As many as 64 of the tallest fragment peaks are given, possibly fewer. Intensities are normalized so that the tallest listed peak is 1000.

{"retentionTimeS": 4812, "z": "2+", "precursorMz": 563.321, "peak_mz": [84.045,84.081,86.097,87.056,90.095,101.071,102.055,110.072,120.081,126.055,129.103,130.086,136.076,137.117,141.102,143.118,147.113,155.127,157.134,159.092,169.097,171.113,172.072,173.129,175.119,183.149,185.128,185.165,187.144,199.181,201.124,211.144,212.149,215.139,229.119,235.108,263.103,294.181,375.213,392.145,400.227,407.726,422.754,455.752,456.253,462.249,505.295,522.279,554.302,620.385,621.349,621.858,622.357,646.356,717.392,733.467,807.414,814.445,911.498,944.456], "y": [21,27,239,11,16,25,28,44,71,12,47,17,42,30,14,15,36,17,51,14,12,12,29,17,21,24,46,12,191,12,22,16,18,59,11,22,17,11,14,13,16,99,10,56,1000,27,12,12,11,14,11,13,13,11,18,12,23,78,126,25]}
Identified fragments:
185.128 → y1 +R(+10)
646.356 → y5
717.392 → y6 +A
814.445 → y7 +P
407.726 → y7²⁺
911.498 → y8 +P
456.253 → y8²⁺
215.139 → b2 +TI
294.181 → b3-H2O
187.144 → a2
141.102 → int(PA-CO)
169.097 → int(PA)
173.129 → int(IS-CO)
183.149 → int(IP-CO)
201.124 → int(IS)
211.144 → int(IP)
86.097 → immonium L/I
87.056 → immonium N
120.081 → immonium F
Possible identities:
#1 TIPPANFISR(+10) (near certain)
Formula: C45[13C]6H82N10[15N]4O14
Monoisotopic mass: 1124.6218 Da
Explained intensity: 70%
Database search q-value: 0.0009
Source protein: dolichyl-diphosphooligosaccharide--protein glycotransferase (Stt3B, Q7KN63)
Residues: 764-773
Protein's organism: Drosophila melanogaster
Precursor neutral mass: 1124.627 Da
Stretches of unproven order: T1-I2, N6-S9

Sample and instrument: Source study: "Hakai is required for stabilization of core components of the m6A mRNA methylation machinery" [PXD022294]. The sample derives from Drosophila melanogaster. The sample: strain: S2R+; material: cells; silac mix: Hakai knockdown (heavy) vs lacZ control knockdown (light), forward. Digestion of the proteins employed trypsin. Fragmentation by HCD; spectra measured on Q Exactive Plus.